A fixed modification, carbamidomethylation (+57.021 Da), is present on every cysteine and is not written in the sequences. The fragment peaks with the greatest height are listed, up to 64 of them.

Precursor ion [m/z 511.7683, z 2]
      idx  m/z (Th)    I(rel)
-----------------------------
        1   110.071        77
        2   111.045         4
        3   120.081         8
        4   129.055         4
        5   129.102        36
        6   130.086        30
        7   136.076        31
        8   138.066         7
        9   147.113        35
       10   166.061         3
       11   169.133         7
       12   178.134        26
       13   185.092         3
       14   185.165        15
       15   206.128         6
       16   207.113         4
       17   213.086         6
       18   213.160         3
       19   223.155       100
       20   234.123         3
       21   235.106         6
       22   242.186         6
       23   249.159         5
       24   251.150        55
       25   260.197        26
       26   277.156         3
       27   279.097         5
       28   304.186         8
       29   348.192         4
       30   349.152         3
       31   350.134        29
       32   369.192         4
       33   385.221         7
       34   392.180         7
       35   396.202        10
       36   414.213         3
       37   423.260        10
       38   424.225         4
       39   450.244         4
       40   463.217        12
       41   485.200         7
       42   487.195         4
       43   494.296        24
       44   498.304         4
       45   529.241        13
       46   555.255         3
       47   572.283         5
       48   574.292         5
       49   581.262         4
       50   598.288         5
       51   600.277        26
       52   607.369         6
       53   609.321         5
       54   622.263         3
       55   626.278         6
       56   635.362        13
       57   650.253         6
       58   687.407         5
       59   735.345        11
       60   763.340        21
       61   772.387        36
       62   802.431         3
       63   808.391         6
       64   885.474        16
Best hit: HIYN[Deamidated]AYLK
Estimated confidence: 0.99
Modifications: deamidation on N4 | Formula: C49H71N11O13 | Error: -1.2 ppm | Share of listed intensity explained: 76% | Species: Homo sapiens | Precursor neutral mass: 1021.522 Da | Order taken from the database: none
Identified fragments: 147.113: y1 +K | 260.197: y2 +L | 423.260: y3 +Y | 494.296: y4 +A | 609.321: y5 +N[Deamidated] | 772.387: y6 +Y | 885.474: y7 +I | 251.150: b2 +HI | 414.213: b3 +Y | 529.241: b4 +N[Deamidated] | 600.277: b5 +A | 763.340: b6 +Y | 129.102: y1-H2O | 130.086: y1-NH3 | 242.186: y2-H2O | 396.202: b3-H2O | 223.155: a2 | 572.283: a5 | 735.345: a6 | 207.113: internal AY-CO | 235.106: internal AY | 249.159: internal IY-CO | 277.156: internal IY | 279.097: internal YN[Deamidated] | 348.192: internal AYL | 350.134: internal YN[Deamidated]A | 392.180: internal IYN[Deamidated] | 463.217: internal IYN[Deamidated]A | 110.071: Imm-H | 136.076: Imm-Y

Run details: Sample source (organism): Homo sapiens. Proteins were cut into peptides with trypsin. Peptide fragmentation: HCD.